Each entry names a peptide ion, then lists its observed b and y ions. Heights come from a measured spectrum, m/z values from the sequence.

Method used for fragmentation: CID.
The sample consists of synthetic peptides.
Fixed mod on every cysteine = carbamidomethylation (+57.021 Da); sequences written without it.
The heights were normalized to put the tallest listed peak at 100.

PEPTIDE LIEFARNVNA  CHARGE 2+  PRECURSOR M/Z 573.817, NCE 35
    943.536;100 [b8]
    920.458;66 [y8]
    844.468;9 [b7]
    791.416;33 [y7]
    730.425;10 [b6]
    644.347;15 [y6]
    529.293;70 [b9(2+)]
    517.275;6 [y9(2+)]
    503.286;8 [b4]
    472.272;25 [b8(2+)]
    460.733;15 [y8(2+)]
    422.737;3 [b7(2+)]
    417.209;4 [y4]
    356.218;13 [b3]
    303.166;2 [y3]
    227.175;21 [b2]
    204.098;18 [y2]

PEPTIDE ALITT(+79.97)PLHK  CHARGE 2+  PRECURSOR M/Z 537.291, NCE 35
    927.470;6 [b8]
    889.454;31 [y7]
    776.370;66 [y6]
    675.323;15 [y5]
    501.773;12 [y8(2+)]
    494.309;31 [y4]
    464.239;16 [b8(2+)]
    445.231;100 [y7(2+)]
    399.260;8 [b4]
    397.256;1 [y3]
    388.689;1 [y6(2+)]
    298.213;9 [b3]
    284.172;5 [y2]
    185.128;15 [b2]

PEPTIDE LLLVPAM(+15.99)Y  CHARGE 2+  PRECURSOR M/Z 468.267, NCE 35
    754.453;8 [b7]
    709.359;16 [y6]
    596.275;5 [y5]
    497.206;100 [y4]
    439.328;72 [b4]
    400.154;2 [y3]
    340.259;5 [b3]
    329.117;1 [y2]
    227.175;14 [b2]
    182.081;11 [y1]

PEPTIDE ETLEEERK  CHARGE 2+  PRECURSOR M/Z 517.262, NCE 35
    904.473;6 [y7]
    887.411;19 [b7]
    803.426;33 [y6]
    731.309;13 [b6]
    690.342;53 [y5]
    602.267;9 [b5]
    561.299;53 [y4]
    473.224;25 [b4]
    452.740;50 [y7(2+)]
    444.209;3 [b7(2+)]
    432.257;31 [y3]
    402.217;100 [y6(2+)]
    344.182;3 [b3]
    303.214;53 [y2]
    281.153;5 [y4(2+)]
    231.098;15 [b2]

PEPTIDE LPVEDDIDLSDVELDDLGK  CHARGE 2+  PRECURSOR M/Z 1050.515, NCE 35
    1889.886;8 [y17]
    1790.818;22 [y16]
    1783.812;6 [b16]
    1668.785;36 [b15]
    1661.775;30 [y15]
    1553.758;27 [b14]
    1546.748;42 [y14]
    1440.674;6 [b13]
    1431.721;3 [y13]
    1318.637;100 [y12]
    1311.631;3 [b12]
    1212.563;9 [b11]
    1203.610;6 [y11]
    1097.536;55 [b10]
    1090.526;3 [y10]
    1010.504;17 [b9]
    1003.494;75 [y9]
    993.973;92 [y18(2+)]
    945.447;14 [y17(2+)]
    897.420;8 [b8]
    895.913;41 [y16(2+)]
    888.467;6 [y8]
    831.391;3 [y15(2+)]
    789.399;6 [y7]
    782.393;100 [b7]
    773.878;11 [y14(2+)]
    716.364;3 [y13(2+)]
    669.309;30 [b6]
    660.356;3 [y6]
    602.309;3 [y11(2+)]
    554.282;48 [b5]
    547.272;36 [y5]
    502.251;2 [y9(2+)]
    439.255;19 [b4]
    432.245;31 [y4]
    310.213;3 [b3]

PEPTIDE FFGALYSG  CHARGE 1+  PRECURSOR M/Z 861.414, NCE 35
    786.382;33 [b7]
    714.346;2 [y7]
    699.350;100 [b6]
    567.277;5 [y6]
    536.287;31 [b5]
    439.219;3 [y4]
    423.203;6 [b4]
    352.166;2 [b3]

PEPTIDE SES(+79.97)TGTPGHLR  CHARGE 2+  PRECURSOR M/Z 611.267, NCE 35
    1047.414;3 [b10]
    1005.451;2 [y9]
    934.330;2 [b9]
    838.453;26 [y8]
    737.405;17 [y7]
    680.384;10 [y6]
    643.197;3 [b6]
    579.336;100 [y5]
    524.211;2 [b10(2+)]
    503.229;17 [y9(2+)]
    482.283;5 [y4]
    425.262;4 [y3]
    419.730;7 [y8(2+)]
    384.080;4 [b3]
    369.206;3 [y7(2+)]
    340.696;4 [y6(2+)]
    290.172;2 [y5(2+)]
    288.203;6 [y2]
    217.082;5 [b2]
    175.119;1 [y1]

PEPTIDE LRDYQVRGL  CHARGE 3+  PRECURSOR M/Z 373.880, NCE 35
    676.341;7 [b5]
    572.352;7 [y5]
    548.283;14 [b4]
    503.775;36 [y8(2+)]
    494.770;74 [b8(2+)]
    466.259;13 [b7(2+)]
    444.293;100 [y4]
    425.725;1 [y7(2+)]
    388.208;10 [b6(2+)]
    385.219;9 [b3]
    368.211;71 [y6(2+)]
    345.224;31 [y3]
    338.674;97 [b5(2+)]
    286.679;6 [y5(2+)]
    274.645;5 [b4(2+)]
    270.192;6 [b2]
    222.650;5 [y4(2+)]
    193.113;1 [b3(2+)]
    189.123;3 [y2]
    132.102;12 [y1]

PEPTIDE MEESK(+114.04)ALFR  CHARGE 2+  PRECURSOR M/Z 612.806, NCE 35
    1093.564;9 [y8]
    1050.492;25 [b8]
    964.521;80 [y7]
    903.424;67 [b7]
    835.478;72 [y6]
    790.340;26 [b6]
    748.446;26 [y5]
    719.303;31 [b5]
    547.285;23 [y8(2+)]
    525.750;6 [b8(2+)]
    506.309;96 [y4]
    482.764;23 [y7(2+)]
    477.165;9 [b4]
    452.216;4 [b7(2+)]
    435.271;48 [y3]
    418.243;3 [y6(2+)]
    395.674;1 [b6(2+)]
    390.133;23 [b3]
    374.727;11 [y5(2+)]
    360.155;4 [b5(2+)]
    322.187;100 [y2]
    261.090;37 [b2]
    175.119;5 [y1]

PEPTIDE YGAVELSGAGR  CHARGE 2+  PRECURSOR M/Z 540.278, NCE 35
    916.485;6 [y10]
    905.436;1 [b10]
    859.463;11 [y9]
    848.415;4 [b9]
    788.426;36 [y8]
    777.378;2 [b8]
    720.356;11 [b7]
    689.358;100 [y7]
    633.324;20 [b6]
    560.315;49 [y6]
    520.240;14 [b5]
    447.231;51 [y5]
    430.235;3 [y9(2+)]
    394.717;1 [y8(2+)]
    391.198;21 [b4]
    360.199;33 [y4]
    303.178;4 [y3]
    292.129;33 [b3]
    232.140;5 [y2]
    221.092;19 [b2]